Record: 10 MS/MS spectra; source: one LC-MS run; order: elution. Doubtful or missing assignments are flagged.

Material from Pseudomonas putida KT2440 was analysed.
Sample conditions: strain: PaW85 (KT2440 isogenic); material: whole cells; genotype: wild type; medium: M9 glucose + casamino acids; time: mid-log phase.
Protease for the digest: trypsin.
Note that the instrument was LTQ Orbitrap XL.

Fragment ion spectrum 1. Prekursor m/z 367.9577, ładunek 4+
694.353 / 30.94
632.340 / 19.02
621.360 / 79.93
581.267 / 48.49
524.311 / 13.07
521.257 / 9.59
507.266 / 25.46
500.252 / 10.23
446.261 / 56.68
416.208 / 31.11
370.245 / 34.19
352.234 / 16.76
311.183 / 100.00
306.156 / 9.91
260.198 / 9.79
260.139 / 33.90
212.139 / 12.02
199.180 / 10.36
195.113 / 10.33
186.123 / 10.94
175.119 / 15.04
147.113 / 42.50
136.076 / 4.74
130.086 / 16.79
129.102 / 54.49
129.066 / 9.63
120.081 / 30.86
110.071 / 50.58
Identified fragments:
  110.071 imm H
  136.076 imm Y
  175.119 y(1)
  306.156 internal-PAH
  352.234 b(3)-H2O
  370.245 b(3)
  416.208 y(7)++
  500.252 y(9)++
  581.267 y(5)
  694.353 y(6)
Proposed sequence: KLQVPAHLGYGER picked at isotope +1 (prob. 99%)
Molecular formula: C66H106N20O18 | Order taken from the database: K1-Q3, P5-A6, G9-E12

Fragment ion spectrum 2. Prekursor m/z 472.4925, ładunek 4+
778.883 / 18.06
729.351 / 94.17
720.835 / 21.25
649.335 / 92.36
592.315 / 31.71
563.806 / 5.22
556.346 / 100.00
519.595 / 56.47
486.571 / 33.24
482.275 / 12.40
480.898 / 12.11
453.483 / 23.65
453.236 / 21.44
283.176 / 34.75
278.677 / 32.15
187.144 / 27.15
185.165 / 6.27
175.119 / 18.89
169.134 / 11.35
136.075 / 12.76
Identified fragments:
  136.075 imm Y
  175.119 y(1)
  482.275 y(7)++
  486.571 y(11)+++
  519.595 y(12)+++
  563.806 y(8)++
  592.315 y(9)++
  649.335 y(10)++
  720.835 y(11)-NH3++
  729.351 y(11)++
  778.883 y(12)++
Proposed sequence: GGTIVC[+57.0215]NGYKDREFIR picked at isotope +2 (prob. 90%)
Molecular formula: C81H129N25O25S | Order taken from the database: G1-I4, K10-I15

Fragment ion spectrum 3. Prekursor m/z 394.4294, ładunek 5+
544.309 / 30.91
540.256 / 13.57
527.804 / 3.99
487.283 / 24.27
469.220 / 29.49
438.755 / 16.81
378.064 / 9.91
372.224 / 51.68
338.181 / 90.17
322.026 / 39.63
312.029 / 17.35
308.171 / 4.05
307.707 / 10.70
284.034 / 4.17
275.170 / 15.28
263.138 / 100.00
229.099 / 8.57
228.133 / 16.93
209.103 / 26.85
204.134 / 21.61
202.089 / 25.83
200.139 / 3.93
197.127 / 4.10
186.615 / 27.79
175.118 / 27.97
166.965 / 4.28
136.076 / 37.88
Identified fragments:
  136.076 imm Y
  186.615 y(4)++
  204.134 y(2)
  209.103 b(2)
  228.133 internal-AGV
  275.170 y(3)
  308.171 b(3)
  338.181 internal-HVT
  372.224 y(4)
  544.309 y(6)
Proposed sequence: AHVTKPVVSYIAGVTAPAGK picked at isotope +2 (prob. 90%)
Molecular formula: C90H148N24O25 | Order taken from the database: A1-H2, T4-V14, T15-A16, G19-K20

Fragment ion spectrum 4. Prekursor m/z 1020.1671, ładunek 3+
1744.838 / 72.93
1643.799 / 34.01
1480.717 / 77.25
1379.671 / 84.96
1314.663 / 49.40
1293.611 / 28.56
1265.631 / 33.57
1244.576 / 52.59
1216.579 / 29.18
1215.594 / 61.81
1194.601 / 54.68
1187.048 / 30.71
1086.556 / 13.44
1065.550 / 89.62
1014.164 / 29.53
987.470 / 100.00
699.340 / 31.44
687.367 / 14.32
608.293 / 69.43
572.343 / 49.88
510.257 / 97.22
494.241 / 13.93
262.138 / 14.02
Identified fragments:
  262.138 y(2)
  494.241 b(10)++
  510.257 y(4)
  572.343 b(6)
  608.293 b(12)++
  687.367 b(7)
  699.340 b(14)-H2O++
  987.470 b(10)
  1014.164 prec-H2O+++
  1065.550 y(9)
  1086.556 b(11)
  1194.601 y(10)
  1215.594 b(12)
  1265.631 y(11)
  1293.611 y(23)++
  1314.663 b(13)
  1379.671 y(12)
  1480.717 y(13)
  1643.799 y(14)
  1744.838 y(15)
Proposed sequence: VTGSKVN[+0.9840]GNEVEVTYTNAEGEQKITFDK (prob. 95%)
Molecular formula: C131H208N34O50 | Order taken from the database: V1-K5, G8-E10, G20-I24, T25-F26, D27-K28

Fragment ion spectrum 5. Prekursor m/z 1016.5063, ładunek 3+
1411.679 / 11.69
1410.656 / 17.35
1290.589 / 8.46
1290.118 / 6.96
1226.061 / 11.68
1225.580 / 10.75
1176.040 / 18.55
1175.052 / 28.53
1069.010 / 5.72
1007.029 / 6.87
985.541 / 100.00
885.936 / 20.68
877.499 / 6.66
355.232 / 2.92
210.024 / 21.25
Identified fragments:
  355.232 b(4)
  1069.010 y(19)++
  1175.052 y(21)++
  1225.580 y(22)++
  1290.118 y(23)++
  1410.656 y(26)++
Proposed sequence: IIAGLETPDQGNIVFHGEDVSGHDVRDR picked at isotope +1 (prob. 60%)

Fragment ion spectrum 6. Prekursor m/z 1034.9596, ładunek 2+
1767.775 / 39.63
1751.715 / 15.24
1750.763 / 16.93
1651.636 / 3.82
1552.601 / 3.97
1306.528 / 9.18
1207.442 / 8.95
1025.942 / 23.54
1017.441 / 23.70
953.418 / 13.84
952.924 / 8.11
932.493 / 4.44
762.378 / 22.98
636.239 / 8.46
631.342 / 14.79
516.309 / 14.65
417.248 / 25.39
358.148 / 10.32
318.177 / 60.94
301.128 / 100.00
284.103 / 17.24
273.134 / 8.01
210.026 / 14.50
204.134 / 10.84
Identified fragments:
  204.134 y(2)
  273.134 a(2)
  301.128 b(2)
  318.177 y(3)
  358.148 b(3)
  417.248 y(4)
  516.309 y(5)
  631.342 y(6)
  636.239 b(5)
  762.378 y(7)
  932.493 y(9)
  952.924 y(17)++
  953.418 y(17)++ 13C
  1025.942 prec-NH3++
  1207.442 b(10)
  1306.528 b(11)
  1552.601 b(13)
  1750.763 b(15)
  1767.775 y(16)
Proposed sequence: YHGYDNEQEAVMDVVNGK picked at isotope +1 (prob. 99%)
Molecular formula: C88H130N24O32S | Order taken from the database: Y4-D5, N6-E9, G17-K18

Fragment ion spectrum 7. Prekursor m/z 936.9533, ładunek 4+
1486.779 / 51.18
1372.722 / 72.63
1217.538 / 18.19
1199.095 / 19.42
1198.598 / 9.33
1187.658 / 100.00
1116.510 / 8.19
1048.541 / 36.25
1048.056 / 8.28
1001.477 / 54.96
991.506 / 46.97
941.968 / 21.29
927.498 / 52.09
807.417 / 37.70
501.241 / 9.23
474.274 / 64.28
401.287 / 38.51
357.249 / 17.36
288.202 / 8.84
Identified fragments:
  474.274 y(4)
  501.241 y(8)++
  807.417 b(14)++
  941.968 b(17)++
  991.506 b(18)++
  1001.477 y(8)
  1048.056 b(19)++
  1116.510 y(9)
  1198.598 b(22)++
  1199.095 b(22)++ 13C
  1217.538 y(10)
Proposed sequence: VRVINDVSEMDKVQPGDVLVSDMTDPDWEPVMK picked at isotope +1 (prob. 90%)
Molecular formula: C161H259N41O55S3 | Order taken from the database: V1-Q14, P15-D17, V20-D22, P26-E29, P30-K33

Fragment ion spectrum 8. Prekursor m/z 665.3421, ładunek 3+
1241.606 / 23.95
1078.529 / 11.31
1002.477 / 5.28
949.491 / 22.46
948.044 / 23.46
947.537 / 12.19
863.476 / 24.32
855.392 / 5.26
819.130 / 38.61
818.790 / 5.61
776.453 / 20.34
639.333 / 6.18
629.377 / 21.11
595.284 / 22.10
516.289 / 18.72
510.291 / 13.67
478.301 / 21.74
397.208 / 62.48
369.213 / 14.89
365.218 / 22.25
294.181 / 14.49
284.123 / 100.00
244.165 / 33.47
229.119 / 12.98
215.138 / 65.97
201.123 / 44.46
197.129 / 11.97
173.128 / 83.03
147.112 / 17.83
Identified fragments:
  147.112 y(1)
  215.138 a(2)
  284.123 internal-PAD
  294.181 y(2)
  365.218 y(3)
  397.208 internal-IPAD
  478.301 y(4)
  510.291 internal-PADII
  639.333 b(6)
  949.491 y(8)
  1078.529 y(9)
  1241.606 y(10)
Proposed sequence: EIPADIIYEDDQILAFK picked at isotope +1 (prob. 99%)
Molecular formula: C92H141N19O30 | Order taken from the database: E1-I6, D10-I13

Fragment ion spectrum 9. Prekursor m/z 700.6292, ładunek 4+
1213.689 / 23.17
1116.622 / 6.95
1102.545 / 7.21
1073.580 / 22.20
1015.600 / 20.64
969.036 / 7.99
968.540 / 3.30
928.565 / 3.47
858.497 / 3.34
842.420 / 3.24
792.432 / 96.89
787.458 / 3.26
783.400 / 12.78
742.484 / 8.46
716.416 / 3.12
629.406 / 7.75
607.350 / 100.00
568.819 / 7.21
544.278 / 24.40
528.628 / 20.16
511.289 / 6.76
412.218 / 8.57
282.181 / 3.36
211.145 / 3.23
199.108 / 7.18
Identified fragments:
  282.181 internal-PIA
  412.218 internal-PADK
  511.289 internal-PADKV
  528.628 y(15)+++
  544.278 internal-PIAFD
  716.416 y(6)
  787.458 y(7)
  792.432 y(15)++
  858.497 y(8)
  968.540 y(19)++
  969.036 y(19)++ 13C
  1073.580 y(10)
  1102.545 b(11)
Proposed sequence: GVYPIAFDPAALPADKVSQAAVDELLK picked at isotope +1 (prob. 45%) / GVYPIAFDPAALPADKVSQAAVDELIK picked at isotope +1 (prob. 45%)
I/L variants: identical fragment masses.

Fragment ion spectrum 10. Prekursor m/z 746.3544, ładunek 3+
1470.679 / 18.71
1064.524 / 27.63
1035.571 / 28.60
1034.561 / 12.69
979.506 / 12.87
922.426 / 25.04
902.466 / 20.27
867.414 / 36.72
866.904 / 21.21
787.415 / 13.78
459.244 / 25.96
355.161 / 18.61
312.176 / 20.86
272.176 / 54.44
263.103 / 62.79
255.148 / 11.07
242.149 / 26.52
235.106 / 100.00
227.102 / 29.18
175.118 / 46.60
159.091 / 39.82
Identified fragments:
  175.118 y(1)
  312.176 y(2)
  459.244 y(3)
  787.415 y(6)
  866.904 y(14)++
  867.414 y(14)++ 13C
  922.426 y(15)-H2O++
  1064.524 y(8)
  1470.679 y(12)
Proposed sequence: NFLEYVDSGFYNNTIFHR picked at isotope +1 (prob. 60%) / N[+0.9840]FLEYVDSGFYNNTIFHR (prob. 30%)
The 1 Da shift has two readings: isotope or deamidation.